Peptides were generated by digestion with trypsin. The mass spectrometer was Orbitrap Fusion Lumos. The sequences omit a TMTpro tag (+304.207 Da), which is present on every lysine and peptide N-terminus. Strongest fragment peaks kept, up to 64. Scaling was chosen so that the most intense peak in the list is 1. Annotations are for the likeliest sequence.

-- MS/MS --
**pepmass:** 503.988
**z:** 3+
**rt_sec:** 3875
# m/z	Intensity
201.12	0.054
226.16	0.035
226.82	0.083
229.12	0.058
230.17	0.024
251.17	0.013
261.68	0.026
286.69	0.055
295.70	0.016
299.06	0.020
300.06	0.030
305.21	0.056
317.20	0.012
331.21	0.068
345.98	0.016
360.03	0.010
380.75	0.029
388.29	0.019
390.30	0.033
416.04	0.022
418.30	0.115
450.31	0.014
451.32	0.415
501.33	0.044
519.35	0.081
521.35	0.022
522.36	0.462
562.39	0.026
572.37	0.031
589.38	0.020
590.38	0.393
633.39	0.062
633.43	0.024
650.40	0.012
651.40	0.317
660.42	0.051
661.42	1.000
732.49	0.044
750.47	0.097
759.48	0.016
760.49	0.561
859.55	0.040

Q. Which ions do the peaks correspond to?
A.
y1	451.32
y1(2+)	226.16
y2	522.36
y2(2+)	261.68
y3	651.40
y4	750.47
b1	418.30
b2	519.35
b3	590.38
b4	661.42
b5	760.49
b6	859.55
y3-H2O	633.39
y3-H2O(2+)	317.20
b2-H2O	501.33
b3-H2O	572.37
a1	390.30
a3	562.39
a5	732.49
int. VE-CO	201.12
int. VE	229.12
intact tag	305.21

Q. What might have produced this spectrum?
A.
1. ITAAVVEAK (confidence 0.99)

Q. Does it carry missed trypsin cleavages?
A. The peptide contains none.

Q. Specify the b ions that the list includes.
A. b1, b2, b3, b4, b5 and b6.

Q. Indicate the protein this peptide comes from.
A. YicC family protein (Bd1567, Q6MMQ8), residues 270 to 278.

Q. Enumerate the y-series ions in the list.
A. y1, y2, y3 and y4.